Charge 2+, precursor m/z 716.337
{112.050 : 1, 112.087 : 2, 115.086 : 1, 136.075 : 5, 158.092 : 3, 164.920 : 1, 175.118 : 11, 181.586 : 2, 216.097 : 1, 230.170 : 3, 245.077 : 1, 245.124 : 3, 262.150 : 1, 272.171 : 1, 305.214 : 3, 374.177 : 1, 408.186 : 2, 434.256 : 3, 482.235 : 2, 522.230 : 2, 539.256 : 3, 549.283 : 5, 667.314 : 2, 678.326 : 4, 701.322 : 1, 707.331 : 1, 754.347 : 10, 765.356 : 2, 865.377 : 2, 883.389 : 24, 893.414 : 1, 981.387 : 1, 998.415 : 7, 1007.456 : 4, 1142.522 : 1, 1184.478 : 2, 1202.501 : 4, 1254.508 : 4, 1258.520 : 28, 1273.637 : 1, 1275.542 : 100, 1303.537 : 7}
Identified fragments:
immonium R-NH3	112.087
immonium Y	136.075
y_1-NH3	158.092
y_1	175.118
y_2-NH3	245.124
y_2	262.150
cleaved tag	305.214
y_3-NH3	408.186
b_1	434.256
y_4	482.235
y_5-NH3	522.230
y_5	539.256
b_2	549.283
y_6	667.314
b_3	678.326
p-H2O^2+	707.331
y_7	754.347
b_4	765.356
y_8-H2O	865.377
y_8	883.389
b_5	893.414
y_9-NH3	981.387
y_9	998.415
b_7	1007.456
Assignment: (+304.21)-EDESQGGYSR
Confidence: high
Modified residues: a TMTpro tag on the N-terminus | Elemental formula: C52[13C]7H91N15[15N]2O24 | Theoretical neutral mass: 1430.6598 Da | Explained intensity: 39% | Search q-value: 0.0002 | Species: Mus musculus | Neutral mass: 1430.659 Da | Stretches of unproven order: none

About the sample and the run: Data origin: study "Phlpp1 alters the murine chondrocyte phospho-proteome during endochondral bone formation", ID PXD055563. Sample origin: Mus musculus. The sample: material: chondrocytes; extract: total protein (unenriched); fraction: 01. Protease: trypsin. Acquisition instrument: Orbitrap Fusion Lumos.